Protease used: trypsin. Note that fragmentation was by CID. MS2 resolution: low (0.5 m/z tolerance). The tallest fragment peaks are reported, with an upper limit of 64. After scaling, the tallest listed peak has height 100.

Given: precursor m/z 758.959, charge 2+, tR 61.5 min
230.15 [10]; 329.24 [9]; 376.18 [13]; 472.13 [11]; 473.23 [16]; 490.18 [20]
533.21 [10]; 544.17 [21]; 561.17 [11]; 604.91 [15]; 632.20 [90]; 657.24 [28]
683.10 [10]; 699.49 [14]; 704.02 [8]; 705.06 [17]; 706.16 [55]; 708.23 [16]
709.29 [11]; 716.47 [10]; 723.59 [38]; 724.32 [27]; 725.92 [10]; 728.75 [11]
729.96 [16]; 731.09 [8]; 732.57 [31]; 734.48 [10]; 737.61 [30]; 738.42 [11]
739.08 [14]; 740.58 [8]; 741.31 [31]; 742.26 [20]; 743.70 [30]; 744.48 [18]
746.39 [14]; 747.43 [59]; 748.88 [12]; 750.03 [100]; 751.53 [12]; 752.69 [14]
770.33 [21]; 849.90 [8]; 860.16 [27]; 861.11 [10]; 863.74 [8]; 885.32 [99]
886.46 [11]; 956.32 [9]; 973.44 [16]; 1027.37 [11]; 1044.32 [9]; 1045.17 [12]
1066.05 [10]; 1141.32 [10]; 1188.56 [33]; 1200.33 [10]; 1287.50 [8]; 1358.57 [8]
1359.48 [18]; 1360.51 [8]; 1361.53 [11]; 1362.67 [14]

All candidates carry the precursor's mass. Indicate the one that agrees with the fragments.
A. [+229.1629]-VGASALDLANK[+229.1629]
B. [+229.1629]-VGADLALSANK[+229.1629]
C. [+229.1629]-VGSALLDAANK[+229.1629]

Answer: C
Matched fragment ions of the b and y series: 11 for A, 9 for B and 18 for C.

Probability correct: 99%
Labelled peaks: 376.18 (y1), 472.13 (y2-H2O), 473.23 (b3), 490.18 (y2), 544.17 (b4), 561.17 (y3), 632.20 (y4), 657.24 (b5), 747.43 (y5), 750.03 (parent-H2O++), 770.33 (b6), 885.32 (b7), 886.46 (b7 isotope), 956.32 (b8), 973.44 (y7), 1027.37 (b9), 1188.56 (y10)